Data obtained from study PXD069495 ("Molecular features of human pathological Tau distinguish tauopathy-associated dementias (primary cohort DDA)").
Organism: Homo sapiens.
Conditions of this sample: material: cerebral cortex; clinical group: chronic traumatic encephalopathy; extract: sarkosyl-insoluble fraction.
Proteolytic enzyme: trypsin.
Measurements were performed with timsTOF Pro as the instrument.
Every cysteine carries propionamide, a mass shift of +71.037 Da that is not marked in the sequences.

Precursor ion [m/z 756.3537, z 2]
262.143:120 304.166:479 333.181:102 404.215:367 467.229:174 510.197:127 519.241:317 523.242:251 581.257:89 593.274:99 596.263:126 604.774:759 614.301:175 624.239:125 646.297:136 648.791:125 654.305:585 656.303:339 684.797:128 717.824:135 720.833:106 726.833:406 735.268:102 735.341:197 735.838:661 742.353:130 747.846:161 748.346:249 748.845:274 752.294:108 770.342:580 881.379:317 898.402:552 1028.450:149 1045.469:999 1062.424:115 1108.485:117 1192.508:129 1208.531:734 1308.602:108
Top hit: GFVYFQNHDAADK
Reliability: near certain
Modified residues: none | Formula: C69H94N18O21 | Calculated mass: 1510.6841 Da | Precursor mass error: +5.8 ppm | Matched intensity: 74% | Cleavages seen: 10 of 12 | Protein match: Heterogeneous nuclear ribonucleoprotein A0 (HNRNPA0, Q13151) | Residues: 142-154 | Protein's organism: Homo sapiens
Marked peaks: 262.14 -> y2+, 333.18 -> y3+, 404.22 -> y4+, 519.24 -> y5+, 656.30 -> y6+, 770.34 -> y7+, 898.40 -> y8+, 1045.47 -> y9+, 523.24 -> y9++, 1208.53 -> y10+, 604.77 -> y10++, 654.31 -> y11++, 304.17 -> b3+, 467.23 -> b4+, 614.30 -> b5+, 742.35 -> b6+, 1108.49 -> b9+, 881.38 -> y8-NH3+, 1028.45 -> y9-NH3+, 596.26 -> y10-NH3++, 581.26 -> b10-H2O++, 747.85 -> prec-NH3++, 748.35 -> prec-NH3++ isotope, 748.85 -> prec-NH3++ 2nd isotope